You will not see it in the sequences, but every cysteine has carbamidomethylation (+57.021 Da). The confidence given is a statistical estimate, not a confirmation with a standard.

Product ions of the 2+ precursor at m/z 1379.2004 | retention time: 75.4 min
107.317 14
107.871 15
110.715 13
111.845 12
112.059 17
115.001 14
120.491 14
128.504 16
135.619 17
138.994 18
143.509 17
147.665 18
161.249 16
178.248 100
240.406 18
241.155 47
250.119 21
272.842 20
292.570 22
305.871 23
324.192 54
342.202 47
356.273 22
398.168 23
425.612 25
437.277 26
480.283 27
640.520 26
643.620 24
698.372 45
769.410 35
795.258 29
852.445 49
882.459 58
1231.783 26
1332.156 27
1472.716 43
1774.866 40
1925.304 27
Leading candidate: [+26.0157]-TLTLQDATIEGDIMYAISSDIYGLK (confidence 40%)
Explained peaks: 241.155: b2, 324.192: b3-H2O, 342.202: b3, 437.277: b4-H2O, 480.283: y4, 698.372: b6, 769.410: b7, 852.445: b8-H2O, 882.459: y8, 1774.866: y16

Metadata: The sample analysed here came from Prevotella intermedia ATCC 25611 = DSM 20706. The sample was digested using trypsin. Data were collected on Orbitrap Fusion Lumos.